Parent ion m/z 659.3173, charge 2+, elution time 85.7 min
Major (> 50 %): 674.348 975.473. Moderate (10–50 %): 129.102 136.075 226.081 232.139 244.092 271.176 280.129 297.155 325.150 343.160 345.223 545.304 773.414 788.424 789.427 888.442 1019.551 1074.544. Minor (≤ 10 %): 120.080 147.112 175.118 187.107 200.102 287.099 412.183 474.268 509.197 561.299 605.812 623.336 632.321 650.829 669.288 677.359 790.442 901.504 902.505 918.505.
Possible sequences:
1) ENVSDVEAELGR [very high]
Modifications: none
Chemical formula: C53H88N16O23
Error: -0.6 ppm
Bonds covered: 10 of 11
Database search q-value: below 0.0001
Organism: [Clostridium] asparagiforme
Neutral mass: 1316.620 Da
Fragment assignments: {"175.118": "y(1)", "187.107": "VS internal", "226.081": "b(2)-18", "232.139": "y(2)", "244.092": "b(2)", "325.150": "b(3)-18", "343.160": "b(3)", "345.223": "y(3)", "412.183": "b(4)-18", "474.268": "y(4)", "545.304": "y(5)", "674.348": "y(6)", "773.414": "y(7)", "888.442": "y(8)", "975.473": "y(9)", "1074.544": "y(10)"}

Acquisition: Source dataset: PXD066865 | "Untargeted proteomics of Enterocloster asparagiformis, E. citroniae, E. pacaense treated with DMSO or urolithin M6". Enzymatic digestion was performed using trypsin. Instrument of acquisition: Orbitrap Fusion.